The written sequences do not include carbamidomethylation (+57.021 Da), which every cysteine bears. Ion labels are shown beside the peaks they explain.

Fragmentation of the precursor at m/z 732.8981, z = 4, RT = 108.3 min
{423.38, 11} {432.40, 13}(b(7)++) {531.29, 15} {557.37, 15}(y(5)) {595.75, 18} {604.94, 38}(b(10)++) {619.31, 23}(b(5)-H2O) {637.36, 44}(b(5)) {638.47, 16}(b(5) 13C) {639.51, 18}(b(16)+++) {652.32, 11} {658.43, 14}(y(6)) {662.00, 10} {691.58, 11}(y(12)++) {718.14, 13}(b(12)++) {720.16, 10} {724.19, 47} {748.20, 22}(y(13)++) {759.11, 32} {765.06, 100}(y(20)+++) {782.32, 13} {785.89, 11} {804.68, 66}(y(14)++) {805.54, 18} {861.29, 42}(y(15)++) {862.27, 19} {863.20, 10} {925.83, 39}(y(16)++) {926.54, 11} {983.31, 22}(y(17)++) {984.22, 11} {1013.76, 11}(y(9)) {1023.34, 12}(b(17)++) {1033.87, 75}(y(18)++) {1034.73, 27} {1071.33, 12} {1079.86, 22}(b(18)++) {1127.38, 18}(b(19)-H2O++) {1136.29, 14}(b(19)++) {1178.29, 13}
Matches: {"ETIRHPETDEIIIRPDELITPEIAK": "99%"}
Chemical formula: C129H214N34O43; Bonds covered: 13 of 24; Observed mass: 2927.563 Da

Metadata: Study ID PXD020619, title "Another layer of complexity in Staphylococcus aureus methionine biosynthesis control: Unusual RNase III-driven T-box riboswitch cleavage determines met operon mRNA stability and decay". In terms of species, the sample is from Staphylococcus aureus subsp. aureus str. Newman. Digest: trypsin. Acquired with CID fragmentation. Fragment m/z values are accurate only to about 0.5.